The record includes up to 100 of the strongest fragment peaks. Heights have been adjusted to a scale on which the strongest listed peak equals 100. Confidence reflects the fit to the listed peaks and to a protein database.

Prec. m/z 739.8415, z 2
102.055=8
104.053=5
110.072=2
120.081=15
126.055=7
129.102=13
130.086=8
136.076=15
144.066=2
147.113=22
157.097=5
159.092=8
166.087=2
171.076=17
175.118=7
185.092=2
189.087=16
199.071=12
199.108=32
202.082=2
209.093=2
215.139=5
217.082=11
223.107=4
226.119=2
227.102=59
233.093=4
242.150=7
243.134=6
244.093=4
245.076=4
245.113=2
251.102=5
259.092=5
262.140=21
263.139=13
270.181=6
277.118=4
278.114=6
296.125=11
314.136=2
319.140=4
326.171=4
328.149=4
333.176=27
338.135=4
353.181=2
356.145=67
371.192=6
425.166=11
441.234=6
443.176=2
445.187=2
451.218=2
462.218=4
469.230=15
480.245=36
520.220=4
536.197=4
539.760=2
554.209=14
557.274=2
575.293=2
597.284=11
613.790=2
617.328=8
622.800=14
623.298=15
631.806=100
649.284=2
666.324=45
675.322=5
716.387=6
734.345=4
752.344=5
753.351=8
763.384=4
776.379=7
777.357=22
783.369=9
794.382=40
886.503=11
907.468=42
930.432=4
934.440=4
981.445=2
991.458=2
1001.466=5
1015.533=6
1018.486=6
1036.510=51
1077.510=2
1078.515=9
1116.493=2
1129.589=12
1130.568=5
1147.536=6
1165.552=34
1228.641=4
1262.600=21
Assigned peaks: 631.806 y10^2 | 356.145 int(PEE) | 227.102 int(PE) | 1036.510 y8 | 666.324 y5 | 907.468 y7 | 794.382 y6 | 480.245 y4 | 1165.552 y9 | 199.108 int(PE-28) | 333.176 y3 | 777.357 y6-17 | 147.113 y1 | 262.140 y2 | 1262.600 y10 | 189.087 a2 | 469.230 int(PEEI) | 623.298 y10-17^2 | 120.081 imm. F | 554.209 b5-18 | 622.800 y10-18^2 | 129.102 y1-18 | 199.071 b2-18 | 296.125 b3-18 | 217.082 b2 | 597.284 int(PEEIQ) | 425.166 b4-18 | 783.369 int(PEEIQW) | 130.086 y1-17 | 159.092 imm. W | 102.055 a1 | 776.379 y6-18 | 242.150 int(IQ) | 1147.536 y9-18 | 243.134 int(EI) | 371.192 int(EIQ) | 259.092 int(EE) | 157.097 int(SP-28) | 215.139 int(EI-28) | 675.322 y11^2 | 338.135 int(PEE-18) | 520.220 int(WFAD) | 443.176 b4 | 185.092 int(SP) | 245.113 y2-17 | 575.293 int(IQWF) | 314.136 b3 | 557.274 int(EIQW) | 353.181 int(EIQ-18) | 209.093 int(PE-18)
Peptide call: ESPEEIQWFADK - 99%
Mods: none
Chemical formula: C67H95N15O23
Error: -2.8 ppm
Taxon: Homo sapiens
Measured neutral mass: 1477.668 Da
Order not fixed by the main ion series: none

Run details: The sample was obtained from Homo sapiens. Conditions of this sample: run type: fraction series; strain: Hep3B; material: cells; health: hepatocellular carcinoma; method: Q Exactive, data-dependent LC-MS/MS; fraction: fraction 22. Precursor fragmentation: HCD.